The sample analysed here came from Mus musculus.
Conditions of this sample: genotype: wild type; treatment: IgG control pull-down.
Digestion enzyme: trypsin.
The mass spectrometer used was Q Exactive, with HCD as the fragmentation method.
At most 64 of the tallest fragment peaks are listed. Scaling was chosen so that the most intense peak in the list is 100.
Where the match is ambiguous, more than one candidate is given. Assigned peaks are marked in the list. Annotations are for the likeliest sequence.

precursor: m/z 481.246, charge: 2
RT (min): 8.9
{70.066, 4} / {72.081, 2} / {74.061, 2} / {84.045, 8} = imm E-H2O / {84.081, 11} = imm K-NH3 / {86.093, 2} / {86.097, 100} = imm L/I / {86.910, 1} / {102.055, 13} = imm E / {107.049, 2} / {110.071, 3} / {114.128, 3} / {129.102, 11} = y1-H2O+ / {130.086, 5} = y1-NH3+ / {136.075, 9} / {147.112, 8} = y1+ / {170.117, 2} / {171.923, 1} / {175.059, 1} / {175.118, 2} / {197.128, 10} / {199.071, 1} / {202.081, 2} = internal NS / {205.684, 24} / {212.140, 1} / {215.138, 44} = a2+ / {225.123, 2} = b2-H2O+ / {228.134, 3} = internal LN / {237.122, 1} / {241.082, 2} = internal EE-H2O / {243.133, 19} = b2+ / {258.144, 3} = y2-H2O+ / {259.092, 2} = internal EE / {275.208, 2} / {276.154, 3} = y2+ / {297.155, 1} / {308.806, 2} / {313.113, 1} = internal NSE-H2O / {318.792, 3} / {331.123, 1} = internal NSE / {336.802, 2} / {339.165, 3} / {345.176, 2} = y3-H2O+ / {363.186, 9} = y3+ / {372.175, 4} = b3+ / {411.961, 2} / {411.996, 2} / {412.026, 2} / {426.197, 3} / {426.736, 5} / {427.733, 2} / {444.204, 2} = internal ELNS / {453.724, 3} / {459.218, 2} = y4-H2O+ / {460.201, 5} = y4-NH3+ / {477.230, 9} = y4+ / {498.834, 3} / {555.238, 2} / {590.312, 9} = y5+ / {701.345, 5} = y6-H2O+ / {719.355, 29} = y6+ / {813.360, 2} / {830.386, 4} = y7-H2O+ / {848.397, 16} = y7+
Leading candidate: LEELNSEK
Match confidence: 0.99
Modifications: none | Intensity explained: 75% | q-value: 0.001 | Species: Mus musculus | Measured neutral mass: 960.477 Da